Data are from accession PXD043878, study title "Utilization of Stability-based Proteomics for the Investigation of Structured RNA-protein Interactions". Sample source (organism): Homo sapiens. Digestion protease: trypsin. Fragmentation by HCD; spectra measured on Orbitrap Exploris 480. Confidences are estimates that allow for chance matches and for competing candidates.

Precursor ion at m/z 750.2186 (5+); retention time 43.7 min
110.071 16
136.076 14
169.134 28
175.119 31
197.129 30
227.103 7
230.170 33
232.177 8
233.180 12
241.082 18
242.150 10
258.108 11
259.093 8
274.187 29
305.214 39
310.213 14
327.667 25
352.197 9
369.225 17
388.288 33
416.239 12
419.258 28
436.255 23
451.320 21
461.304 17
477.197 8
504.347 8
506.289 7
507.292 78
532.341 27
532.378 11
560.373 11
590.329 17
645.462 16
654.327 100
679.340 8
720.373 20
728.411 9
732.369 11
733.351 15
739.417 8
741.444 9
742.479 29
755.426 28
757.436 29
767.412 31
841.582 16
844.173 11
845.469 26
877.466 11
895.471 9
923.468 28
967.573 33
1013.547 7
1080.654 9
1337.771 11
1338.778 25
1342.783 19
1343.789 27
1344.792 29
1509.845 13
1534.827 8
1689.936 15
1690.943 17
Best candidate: (tmtpro)-MAM(ox)LQEEPVIVK(tmtpro)PM(ox)PGK(tmtpro)PNTQNPPR, probability 90%
Chemical formula: C146[13C]21H279N37[15N]6O46S3
Precursor error: +1.7 ppm
Intensity explained: 42%
Cleavages seen: 10 of 24
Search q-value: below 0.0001
From protein: Transport and Golgi organization protein 1 homolog (MIA3, Q5JRA6)
Protein positions: 1633-1657
Taxon: Homo sapiens
Precursor neutral mass: 3746.057 Da
Assignments:
110.071 16 ?
136.076 14 ?
169.134 28 ?
175.119 31 y1
197.129 30 ?
227.103 7 ?
230.170 33 ?
232.177 8 ?
233.180 12 ?
241.082 18 ?
242.150 10 ?
258.108 11 ?
259.093 8 ?
274.187 29 ?
305.214 39 cleaved tag
310.213 14 internal-PVI
327.667 25 ?
352.197 9 y3-17
369.225 17 y3
388.288 33 ?
416.239 12 ?
419.258 28 ?
436.255 23 b1
451.320 21 ?
461.304 17 ?
477.197 8 ?
504.347 8 ?
506.289 7 ?
507.292 78 b2
532.341 27 ?
532.378 11 ?
560.373 11 ?
590.329 17 b3-64
645.462 16 internal-IVK(tmtpro)
654.327 100 b3
679.340 8 ?
720.373 20 ?
728.411 9 ?
732.369 11 ?
733.351 15 ?
739.417 8 a4
741.444 9 ?
742.479 29 ?
755.426 28 y11^2+
757.436 29 ?
767.412 31 b4
841.582 16 internal-PVIVK(tmtpro)
844.173 11 ?
845.469 26 y13-64^2+
877.466 11 y13^2+
895.471 9 b5
923.468 28 y8
967.573 33 ?
1013.547 7 ?
1080.654 9 ?
1337.771 11 y9-18
1338.778 25 ?
1342.783 19 ?
1343.789 27 ?
1344.792 29 ?
1509.845 13 y11
1534.827 8 ?
1689.936 15 b22^2+
1690.943 17 ?